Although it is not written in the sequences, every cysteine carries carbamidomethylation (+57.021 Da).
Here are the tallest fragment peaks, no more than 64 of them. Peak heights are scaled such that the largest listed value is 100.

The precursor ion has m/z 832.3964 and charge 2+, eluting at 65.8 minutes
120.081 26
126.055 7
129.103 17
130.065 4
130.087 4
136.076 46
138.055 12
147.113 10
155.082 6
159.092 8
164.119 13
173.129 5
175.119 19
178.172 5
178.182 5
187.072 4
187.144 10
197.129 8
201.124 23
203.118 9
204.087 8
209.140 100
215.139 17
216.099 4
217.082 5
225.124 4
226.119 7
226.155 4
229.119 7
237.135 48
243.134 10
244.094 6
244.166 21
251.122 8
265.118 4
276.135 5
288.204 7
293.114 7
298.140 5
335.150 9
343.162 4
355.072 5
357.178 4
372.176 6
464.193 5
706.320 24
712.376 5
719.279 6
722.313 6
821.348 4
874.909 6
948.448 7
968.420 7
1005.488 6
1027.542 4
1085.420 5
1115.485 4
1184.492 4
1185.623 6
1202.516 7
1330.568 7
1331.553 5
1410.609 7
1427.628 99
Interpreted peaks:
m/z 147.113: y1 +K
m/z 244.166: y2 +P
m/z 1027.542: y9
m/z 1185.623: y11 +SA
m/z 187.072: b2 +AD
m/z 129.103: y1-H2O
m/z 130.087: y1-NH3
m/z 226.155: y2-H2O
m/z 136.076: immonium Y
Top hit: ADYESAEQALNEVPK [0.80]

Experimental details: The digesting enzyme was trypsin. The peptide ions were fragmented by HCD; the mass spectrometer was Orbitrap Fusion Lumos.